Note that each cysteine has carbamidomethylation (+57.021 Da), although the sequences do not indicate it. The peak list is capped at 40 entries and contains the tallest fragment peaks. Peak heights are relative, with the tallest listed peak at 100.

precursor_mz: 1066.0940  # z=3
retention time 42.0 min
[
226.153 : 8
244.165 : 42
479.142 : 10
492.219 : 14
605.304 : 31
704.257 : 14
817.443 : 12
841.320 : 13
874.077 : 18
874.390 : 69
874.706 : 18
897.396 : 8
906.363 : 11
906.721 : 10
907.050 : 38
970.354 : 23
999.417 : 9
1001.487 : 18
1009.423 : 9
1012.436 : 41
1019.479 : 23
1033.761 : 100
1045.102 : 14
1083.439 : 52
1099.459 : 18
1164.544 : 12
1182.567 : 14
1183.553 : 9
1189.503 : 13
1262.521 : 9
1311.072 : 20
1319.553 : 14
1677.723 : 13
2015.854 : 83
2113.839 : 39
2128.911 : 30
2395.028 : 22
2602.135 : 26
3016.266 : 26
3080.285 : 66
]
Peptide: DTM[+15.9949]DPGAHELPGSDNEDHYSDAISGSAS[+79.9663]PK (prob. 0.50); alternatively DTM[+15.9949]DPGAHELPGSDNEDHYSDAIS[+79.9663]GSASPK (prob. 0.20); alternatively DTM[+15.9949]DPGAHELPGSDNEDHYSDAISGS[+79.9663]ASPK (prob. 0.10); alternatively anything else (prob. 0.20)
These differ only in where the modification sits.
Organism: Sordaria macrospora
Ions assigned for the leading candidate: y2-H2O+ = 226.153; y2+ = 244.165; b4+ = 479.142; int. PGAHE = 492.219; int. PGAHEL = 605.304; b7+ = 704.257; b8+ = 841.320; y9+ = 897.396; b9-CH4SO+ = 906.363; b9+ = 970.354; y11-H3PO4+ = 1001.487; y10+ = 1012.436; b10+ = 1083.439; y11+ = 1099.459; y12-H3PO4+ = 1164.544; y12+ = 1262.521; y20-H3PO4+ = 2015.854; y20+ = 2113.839; y21-H3PO4+ = 2128.911; y23-H3PO4+ = 2395.028

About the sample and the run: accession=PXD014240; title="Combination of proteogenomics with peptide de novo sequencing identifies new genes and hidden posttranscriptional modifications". The sample analysed here came from Sordaria macrospora. Sample details: strain: R19027 (wild type); genotype: wild type; genome: PRJNA391581; material: mycelium; time: 7 days; medium: BMM liquid medium; method: trypsin digestion, pH 8. The proteins underwent trypsin digestion.